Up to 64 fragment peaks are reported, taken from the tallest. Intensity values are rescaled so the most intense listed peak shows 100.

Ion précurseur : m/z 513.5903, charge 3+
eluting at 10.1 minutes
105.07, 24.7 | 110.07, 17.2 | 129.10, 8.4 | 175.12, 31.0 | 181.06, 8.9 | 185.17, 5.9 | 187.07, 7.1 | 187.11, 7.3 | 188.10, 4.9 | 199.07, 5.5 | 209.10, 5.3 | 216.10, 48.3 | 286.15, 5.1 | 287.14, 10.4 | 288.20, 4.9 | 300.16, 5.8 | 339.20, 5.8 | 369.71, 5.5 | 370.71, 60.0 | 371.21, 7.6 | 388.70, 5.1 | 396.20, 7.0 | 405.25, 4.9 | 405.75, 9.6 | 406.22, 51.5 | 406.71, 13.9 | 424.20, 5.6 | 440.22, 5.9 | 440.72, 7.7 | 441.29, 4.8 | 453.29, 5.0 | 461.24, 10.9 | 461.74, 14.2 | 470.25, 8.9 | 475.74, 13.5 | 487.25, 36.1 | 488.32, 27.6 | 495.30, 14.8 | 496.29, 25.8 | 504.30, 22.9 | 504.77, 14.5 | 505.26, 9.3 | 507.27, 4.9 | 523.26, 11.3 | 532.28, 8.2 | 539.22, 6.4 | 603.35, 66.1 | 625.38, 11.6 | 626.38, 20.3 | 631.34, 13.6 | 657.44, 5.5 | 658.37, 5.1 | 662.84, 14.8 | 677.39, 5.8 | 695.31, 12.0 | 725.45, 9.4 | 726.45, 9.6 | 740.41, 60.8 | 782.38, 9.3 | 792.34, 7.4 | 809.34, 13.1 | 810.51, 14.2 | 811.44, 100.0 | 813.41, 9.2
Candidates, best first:
1. SKSTGAVVNGDYNAR: probable
Chemical formula: C63H103N21O24; Monoisotopic mass: 1537.7485 Da; Intensity explained: 9%; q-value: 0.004; Protein: ErfK/YbiS/YcfS/YnhG family protein (Amuc_2111, B2UPP2); Position in protein: 136-150; Organism: Akkermansia muciniphila; Precursor neutral mass: 1537.749 Da
Assignments: 175.12 y1 | 461.24 b5 | 523.26 y4 | 532.28 b6 | 631.34 b7 | 695.31 y6 | 792.34 y7-17
Further peaks fit a co-eluting peptide: SQAHDSILR (2+, m/z 513.77): 216.10 b2 | 287.14 b3 | 288.20 y2 | 424.20 b4 | 488.32 y4 | 539.22 b5 | 603.35 y5 | 740.41 y6 | 811.44 y7

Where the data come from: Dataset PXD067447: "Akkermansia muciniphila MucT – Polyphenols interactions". Sample source (organism): Akkermansia muciniphila ATCC BAA-835. Sample conditions: strain: MucT (ATCC BAA-835); material: cells; medium: basal medium; treatment: vehicle control; time: 12 h. Proteolytic enzyme: trypsin. Peptides were fragmented with HCD and the spectra were recorded on Orbitrap Exploris 480.